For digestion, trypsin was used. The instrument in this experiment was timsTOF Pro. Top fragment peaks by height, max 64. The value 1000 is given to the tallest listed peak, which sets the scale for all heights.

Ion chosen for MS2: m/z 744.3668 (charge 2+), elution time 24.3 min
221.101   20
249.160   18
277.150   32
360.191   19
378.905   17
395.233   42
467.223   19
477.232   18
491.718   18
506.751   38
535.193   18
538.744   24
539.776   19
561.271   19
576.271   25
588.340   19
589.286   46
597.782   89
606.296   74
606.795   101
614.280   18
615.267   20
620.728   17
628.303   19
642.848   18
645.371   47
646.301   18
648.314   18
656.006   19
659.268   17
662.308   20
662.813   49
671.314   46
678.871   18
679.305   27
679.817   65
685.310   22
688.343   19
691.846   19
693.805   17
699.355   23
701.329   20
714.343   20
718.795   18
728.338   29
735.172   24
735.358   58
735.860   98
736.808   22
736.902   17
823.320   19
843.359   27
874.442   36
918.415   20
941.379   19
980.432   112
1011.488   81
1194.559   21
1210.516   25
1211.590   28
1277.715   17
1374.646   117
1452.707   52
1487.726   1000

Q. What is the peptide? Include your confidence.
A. LYAEHNDHITFK
Assignment confidence: almost certain, 99%
Competing matches: nothing close

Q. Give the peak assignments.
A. 395.233 is y3 | 645.371 is y5 | 874.442 is y7 | 1011.488 is y8 | 1211.590 is y10 | 606.296 is y10++ | 1374.646 is y11 | 277.150 is b2 | 477.232 is b4 | 728.338 is b6 | 843.359 is b7 | 980.432 is b8 | 1194.559 is b10 | 597.782 is b10++ | 671.314 is b11++ | 679.305 is y11-NH3++ | 538.744 is b9-NH3++ | 662.308 is b11-H2O++ | 662.813 is b11-NH3++ | 249.160 is a2 | 735.358 is prec-H2O++ | 735.860 is prec-NH3++ | 1487.726 is prec | 467.223 is internal DHIT | 606.795 is y10++ M+1